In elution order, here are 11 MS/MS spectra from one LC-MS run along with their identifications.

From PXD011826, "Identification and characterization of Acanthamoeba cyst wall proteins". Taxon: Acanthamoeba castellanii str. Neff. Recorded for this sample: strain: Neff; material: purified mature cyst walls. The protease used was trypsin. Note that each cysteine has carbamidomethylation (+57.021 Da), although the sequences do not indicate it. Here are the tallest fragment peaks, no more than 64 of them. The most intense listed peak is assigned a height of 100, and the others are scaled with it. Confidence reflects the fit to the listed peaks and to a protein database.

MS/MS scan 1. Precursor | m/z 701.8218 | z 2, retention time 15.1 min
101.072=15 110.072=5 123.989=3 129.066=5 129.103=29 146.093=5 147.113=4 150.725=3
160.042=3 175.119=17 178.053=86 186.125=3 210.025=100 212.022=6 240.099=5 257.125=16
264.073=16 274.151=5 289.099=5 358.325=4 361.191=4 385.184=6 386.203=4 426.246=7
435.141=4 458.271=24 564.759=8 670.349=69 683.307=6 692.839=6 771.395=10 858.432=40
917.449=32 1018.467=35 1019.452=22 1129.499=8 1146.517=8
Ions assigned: y6 670.349, y8 858.432, y9 1018.467, y4 458.271, y1 175.119, b3 257.125, a2 101.072, y7 771.395, y10 1146.517, y10-H2O++ 564.759, y10-NH3 1129.499, b4 385.184, internal QC 289.099, b2 129.066, b3-NH3 240.099, y7++ 386.203
Sequence: AGQQCSTPDSPVR
Certainty: confident, 99%

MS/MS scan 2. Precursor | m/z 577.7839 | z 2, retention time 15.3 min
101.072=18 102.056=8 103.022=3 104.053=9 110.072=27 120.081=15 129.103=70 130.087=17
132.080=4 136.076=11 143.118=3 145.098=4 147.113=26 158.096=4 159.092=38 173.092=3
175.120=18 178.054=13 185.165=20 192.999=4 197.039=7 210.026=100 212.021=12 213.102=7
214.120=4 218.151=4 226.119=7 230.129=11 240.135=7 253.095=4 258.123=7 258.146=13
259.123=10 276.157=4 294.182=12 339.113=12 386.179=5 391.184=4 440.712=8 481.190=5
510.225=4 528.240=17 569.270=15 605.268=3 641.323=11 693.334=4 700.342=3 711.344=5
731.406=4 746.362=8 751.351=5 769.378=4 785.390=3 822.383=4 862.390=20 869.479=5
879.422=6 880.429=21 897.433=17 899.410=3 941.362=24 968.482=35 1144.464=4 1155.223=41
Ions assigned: y1-H2O 129.103, immonium W 159.092, y8 968.482, immonium H 110.072, y1 147.113, y7-NH3 880.429, b7-NH3 862.390, immonium Q 101.072, y1-NH3 130.087, y7 897.433, y4 528.240, prec-NH3++ 569.270, y2-H2O 258.146, y5 641.323, a2 230.129, y7-NH3++ 440.712, immonium E 102.056, b6-H2O 746.362, b2 258.123, b7 879.422, b3 386.179, y6 769.378, y2 276.157, y3 391.184, y4-H2O 510.225
Sequence: WAQQLHDEK
Certainty: confident, 99%

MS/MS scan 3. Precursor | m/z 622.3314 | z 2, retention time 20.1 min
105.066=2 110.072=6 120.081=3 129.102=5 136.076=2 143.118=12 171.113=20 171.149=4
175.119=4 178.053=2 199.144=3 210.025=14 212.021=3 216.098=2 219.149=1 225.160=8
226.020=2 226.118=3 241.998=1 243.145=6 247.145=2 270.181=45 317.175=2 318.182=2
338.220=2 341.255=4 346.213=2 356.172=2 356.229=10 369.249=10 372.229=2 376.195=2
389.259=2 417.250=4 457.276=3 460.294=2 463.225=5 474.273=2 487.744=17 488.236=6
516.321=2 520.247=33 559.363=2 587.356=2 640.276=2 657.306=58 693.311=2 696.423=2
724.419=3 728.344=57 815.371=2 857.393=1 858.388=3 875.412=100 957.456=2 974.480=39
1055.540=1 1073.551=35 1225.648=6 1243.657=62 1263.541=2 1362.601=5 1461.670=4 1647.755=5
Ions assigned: y9 875.412, prec 1243.657, y7 657.306, y8 728.344, b3 270.181, y10 974.480, y11 1073.551, y6 520.247, b2 171.113, y10++ 487.744, a2 143.118, b4 369.249, immonium H 110.072, y5 463.225, internal VV-CO 171.149, y1 175.119, a4 341.255, internal VVFA 417.250, internal VV 199.144, b7 724.419, immonium F 120.081, y9-NH3 858.388, y4 376.195, b5 516.321, b6 587.356, a7 696.423, internal VF 247.145, y7-NH3 640.276, internal FAH 356.172, a6 559.363, y10-NH3 957.456, internal VVF 346.213, internal VFA 318.182, internal VF-CO 219.149, y11-H2O 1055.540, y9-H2O 857.393
Sequence: GIVVFAHGSGSGR
Certainty: confident, 99%

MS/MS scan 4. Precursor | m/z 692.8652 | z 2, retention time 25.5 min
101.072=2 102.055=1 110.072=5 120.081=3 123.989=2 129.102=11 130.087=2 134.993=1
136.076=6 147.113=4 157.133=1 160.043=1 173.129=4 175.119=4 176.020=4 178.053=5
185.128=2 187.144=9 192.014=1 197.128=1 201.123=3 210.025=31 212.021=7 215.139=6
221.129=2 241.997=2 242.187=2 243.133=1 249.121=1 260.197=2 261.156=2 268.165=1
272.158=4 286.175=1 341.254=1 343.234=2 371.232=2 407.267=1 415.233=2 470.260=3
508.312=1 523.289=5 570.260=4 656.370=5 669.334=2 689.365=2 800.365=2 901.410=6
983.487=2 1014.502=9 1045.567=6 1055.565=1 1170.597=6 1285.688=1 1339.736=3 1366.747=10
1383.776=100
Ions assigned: y1-H2O 129.102, a2 187.144, y9 1014.502, y11 1170.597, y8 901.410, b2 215.139, immonium H 110.072, y1 147.113, y5 570.260, b3 272.158, y7 800.365, y1-NH3 130.087, y2 261.156, y6 669.334, b4 371.232, a4 343.234, b2-H2O 197.128
Sequence: TLGVLTMVHGDNK
Certainty: confident, 99%

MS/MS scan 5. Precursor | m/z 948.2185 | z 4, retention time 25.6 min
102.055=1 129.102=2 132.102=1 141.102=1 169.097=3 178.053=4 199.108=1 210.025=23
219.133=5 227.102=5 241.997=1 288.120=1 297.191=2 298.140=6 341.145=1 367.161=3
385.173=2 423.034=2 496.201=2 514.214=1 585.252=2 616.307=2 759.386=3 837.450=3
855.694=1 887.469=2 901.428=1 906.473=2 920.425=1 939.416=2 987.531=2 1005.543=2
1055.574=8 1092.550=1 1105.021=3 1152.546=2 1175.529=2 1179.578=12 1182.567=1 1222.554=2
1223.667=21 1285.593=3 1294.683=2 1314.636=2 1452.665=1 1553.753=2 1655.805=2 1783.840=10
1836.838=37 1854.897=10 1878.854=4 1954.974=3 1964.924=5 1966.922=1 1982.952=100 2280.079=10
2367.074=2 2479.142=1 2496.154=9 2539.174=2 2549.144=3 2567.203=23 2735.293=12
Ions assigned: b19 1982.952, b25 2567.203, y12 1223.667, b27 2735.293, b18 1854.897, b17 1783.840, b22 2280.079, b24 2496.154, y10 1055.574, internal PEA 298.140, internal PE 227.102, y2 219.133, b19-H2O 1964.924, b21++ 1105.021, b25-H2O 2549.144, y7 759.386, b4-NH3++ 169.097, b23 2367.074, b6 616.307, b15 1553.753, internal PEASEA 585.252, internal PAK 297.191, internal PEAS 385.173, b23-NH3++ 1175.529, y8 887.469, b12 1314.636, y13 1294.683, internal PE-CO 199.108, y1 132.102, internal PQD 341.145, internal EAS 288.120, b9 901.428, b24-NH3 2479.142, immonium E 102.055, internal PEASE 514.214
Sequence: KAGPFDGIDEQRPAATEAQPEASEAPAPAKPQDTVSL
Certainty: fairly confident, 90%

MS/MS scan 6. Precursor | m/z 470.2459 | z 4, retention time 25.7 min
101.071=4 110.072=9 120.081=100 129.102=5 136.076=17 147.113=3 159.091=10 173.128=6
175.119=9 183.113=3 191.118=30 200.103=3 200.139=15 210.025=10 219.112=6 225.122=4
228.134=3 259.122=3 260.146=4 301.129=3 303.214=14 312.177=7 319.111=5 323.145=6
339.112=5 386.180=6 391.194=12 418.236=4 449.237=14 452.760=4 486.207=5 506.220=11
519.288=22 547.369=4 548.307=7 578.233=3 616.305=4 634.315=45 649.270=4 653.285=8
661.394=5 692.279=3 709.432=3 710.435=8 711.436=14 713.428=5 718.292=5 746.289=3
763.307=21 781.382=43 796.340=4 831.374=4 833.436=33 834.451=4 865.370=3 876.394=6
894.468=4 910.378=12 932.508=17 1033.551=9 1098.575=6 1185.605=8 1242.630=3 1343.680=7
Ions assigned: y7 833.436, y8 932.508, y3 449.237, immonium W 159.091, y1 175.119, immonium H 110.072, y9 1033.551, y2 312.177, y4 548.307, b3 386.180, y5 661.394, y3++ 225.122, immonium Q 101.071
Sequence: WAQLTGSTTVGDLVHHR
Certainty: confident, 99%

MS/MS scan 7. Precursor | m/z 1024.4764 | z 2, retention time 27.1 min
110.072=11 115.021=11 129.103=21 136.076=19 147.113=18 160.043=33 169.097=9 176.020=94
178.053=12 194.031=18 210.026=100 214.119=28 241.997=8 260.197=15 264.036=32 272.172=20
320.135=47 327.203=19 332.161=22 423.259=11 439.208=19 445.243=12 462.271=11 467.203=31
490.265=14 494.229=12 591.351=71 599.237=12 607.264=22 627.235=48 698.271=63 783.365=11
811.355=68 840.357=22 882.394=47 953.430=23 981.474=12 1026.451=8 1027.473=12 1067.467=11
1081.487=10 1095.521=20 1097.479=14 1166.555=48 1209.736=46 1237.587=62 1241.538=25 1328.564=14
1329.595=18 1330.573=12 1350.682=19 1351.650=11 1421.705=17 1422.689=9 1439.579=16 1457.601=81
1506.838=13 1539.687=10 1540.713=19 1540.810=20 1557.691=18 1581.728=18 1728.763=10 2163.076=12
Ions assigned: b13 1457.601, y5 591.351, b7 811.355, b6 698.271, y11 1237.587, b5 627.235, y10 1166.555, b3 320.135, b8 882.394, b4 467.203, b9 953.430, internal PAY 332.161, y1-H2O 129.103, y9 1095.521, a4 439.208, immonium Y 136.076, y12 1350.682, y14 1581.728, y1 147.113, y13 1421.705, b13-H2O 1439.579, y2 260.197, b12 1328.564, y8 981.474, internal PAYI 445.243, a5 599.237, y3 423.259, immonium H 110.072, a7 783.365, b10 1067.467, internal PA 169.097
Sequence: (pyro)-QAHFCALAANCTEPAYIK
Certainty: confident, 99%
Likely also present: GGVLYVESGSASVSQMSMEK [z=2] - b3 214.119, b4 327.203, b5 490.265, y4 494.229, y7 840.357

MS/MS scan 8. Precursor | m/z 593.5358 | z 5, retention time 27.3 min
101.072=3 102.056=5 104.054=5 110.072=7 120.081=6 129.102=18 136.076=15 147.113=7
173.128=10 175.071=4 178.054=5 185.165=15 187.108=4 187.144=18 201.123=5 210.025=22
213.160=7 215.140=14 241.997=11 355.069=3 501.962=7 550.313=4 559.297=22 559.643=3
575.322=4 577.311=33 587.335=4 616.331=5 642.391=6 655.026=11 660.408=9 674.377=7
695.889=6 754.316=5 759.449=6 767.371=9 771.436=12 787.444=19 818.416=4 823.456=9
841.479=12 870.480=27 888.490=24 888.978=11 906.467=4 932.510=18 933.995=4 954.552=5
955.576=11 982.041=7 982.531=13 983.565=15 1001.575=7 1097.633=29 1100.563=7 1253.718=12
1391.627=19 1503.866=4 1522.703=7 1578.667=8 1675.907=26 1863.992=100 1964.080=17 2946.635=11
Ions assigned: y17 1863.992, b5 577.311, y9 1097.633, b8-H2O 870.480, y15 1675.907, b8 888.490, b5-H2O 559.297, b7 787.444, y1-H2O 129.102, internal LT-CO 187.144, y17++ 932.510, b19 1964.080, internal LV-CO 185.165, b9-H2O 983.565, internal LT 215.140, b19++ 982.531, y11 1253.718, y6 771.436, y18+++ 655.026, y16++ 888.978, y18++ 982.041, internal LV 213.160, b9 1001.575, y1 147.113, immonium H 110.072, y13+++ 501.962, immonium F 120.081, a7 759.449, y5 642.391, y12++ 695.889, immonium E 102.056, y13 1503.866, internal VS 187.108, internal SS 175.071, b18++ 933.995
Sequence: RVFSSPLTLVSTGDIHGVPTKEELRPK
Certainty: fairly confident, 90%

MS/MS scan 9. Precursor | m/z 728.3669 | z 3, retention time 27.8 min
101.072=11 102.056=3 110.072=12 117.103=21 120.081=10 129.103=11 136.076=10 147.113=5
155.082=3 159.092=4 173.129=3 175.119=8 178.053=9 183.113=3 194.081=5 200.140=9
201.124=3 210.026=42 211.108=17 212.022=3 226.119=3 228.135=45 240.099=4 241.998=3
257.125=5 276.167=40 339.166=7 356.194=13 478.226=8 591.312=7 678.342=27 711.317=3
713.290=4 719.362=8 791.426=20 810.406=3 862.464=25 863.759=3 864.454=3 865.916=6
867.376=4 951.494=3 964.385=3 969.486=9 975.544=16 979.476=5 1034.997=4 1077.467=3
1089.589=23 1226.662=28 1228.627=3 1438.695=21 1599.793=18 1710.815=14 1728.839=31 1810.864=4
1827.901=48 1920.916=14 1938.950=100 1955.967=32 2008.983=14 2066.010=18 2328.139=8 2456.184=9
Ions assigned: y17-NH3 1938.950, y16 1827.901, b2 228.135, y2 276.167, y17 1955.967, y15 1728.839, y11 1226.662, y6 678.342, y8 862.464, y10 1089.589, y7 791.426, y18-H2O 2066.010, y14 1599.793, b2-NH3 211.108, y9 975.544, y15-H2O 1710.815, b18 2008.983, b3 356.194, immonium H 110.072, immonium Q 101.072, a2 200.140, y17-H2O++ 969.486, y1 175.119, y4 478.226, b3-NH3 339.166, y5 591.312, internal QQ 257.125, y16-NH3 1810.864, internal LS 201.124, immonium E 102.056, internal LS-H2O 183.113, internal LS-CO 173.129
Sequence: VQQVECNVHNLALSLSDTR
Certainty: confident, 99%

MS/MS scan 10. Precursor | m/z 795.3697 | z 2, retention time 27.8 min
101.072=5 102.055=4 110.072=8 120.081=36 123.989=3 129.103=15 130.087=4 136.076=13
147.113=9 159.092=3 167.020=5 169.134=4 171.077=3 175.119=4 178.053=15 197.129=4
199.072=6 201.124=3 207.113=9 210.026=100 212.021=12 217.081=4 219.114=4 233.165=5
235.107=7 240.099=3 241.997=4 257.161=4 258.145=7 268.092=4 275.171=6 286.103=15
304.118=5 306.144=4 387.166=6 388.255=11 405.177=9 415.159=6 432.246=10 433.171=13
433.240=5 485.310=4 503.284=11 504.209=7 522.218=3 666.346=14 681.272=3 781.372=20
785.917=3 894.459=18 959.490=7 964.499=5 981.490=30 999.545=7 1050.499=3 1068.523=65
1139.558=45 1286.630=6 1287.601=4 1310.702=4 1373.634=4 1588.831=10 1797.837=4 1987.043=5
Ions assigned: y9 1068.523, y10 1139.558, immonium F 120.081, y8 981.490, y6 781.372, y7 894.459, y1-H2O 129.103, b3-H2O 286.103, y5 666.346, immonium Y 136.076, b4-H2O 433.171, y3 388.255, y4 503.284, internal SF-CO 207.113, y1 147.113, b5-H2O 504.209, y2-NH3 258.145, internal SF 235.107, y2 275.171, b2-H2O 199.072, y11 1286.630, immonium Q 101.072, b3 304.118, internal SFA 306.144, b2 217.081, internal FA 219.114, y2-H2O 257.161, y1-NH3 130.087, a1 102.055, internal SL 201.124, b5 522.218, y9-H2O 1050.499
Sequence: ESSFASSLDYDLQK
Certainty: confident, 99%

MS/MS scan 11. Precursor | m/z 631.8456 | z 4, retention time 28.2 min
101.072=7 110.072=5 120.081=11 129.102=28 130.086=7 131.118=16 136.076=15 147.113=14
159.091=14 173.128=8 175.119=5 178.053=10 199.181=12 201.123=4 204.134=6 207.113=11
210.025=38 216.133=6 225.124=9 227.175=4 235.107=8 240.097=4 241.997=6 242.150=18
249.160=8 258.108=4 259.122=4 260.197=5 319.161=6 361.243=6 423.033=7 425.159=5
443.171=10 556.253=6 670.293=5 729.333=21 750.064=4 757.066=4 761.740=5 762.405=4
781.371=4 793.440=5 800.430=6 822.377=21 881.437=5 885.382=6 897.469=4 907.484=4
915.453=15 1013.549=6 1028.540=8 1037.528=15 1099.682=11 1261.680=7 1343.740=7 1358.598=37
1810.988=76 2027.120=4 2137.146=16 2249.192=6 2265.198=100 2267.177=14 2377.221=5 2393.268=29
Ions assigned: b19 2265.198, y15 1810.988, y20-H2O 2393.268, y1-H2O 129.102, b2 242.150, y18-H2O 2137.146, y1 147.113, internal II-CO 199.181, y9 1099.682, b2-NH3 225.124, immonium Q 101.072, y11 1343.740, y1-NH3 130.086, y17++ 1013.549, internal SK 216.133, y3 361.243, y19+++ 761.740, y2 260.197, internal QE-H2O 240.097, y15-NH3++ 897.469, internal II 227.175, internal QE 258.108
Sequence: LQQESKPEQIEDLDRQIITLK
Certainty: fairly confident, 90%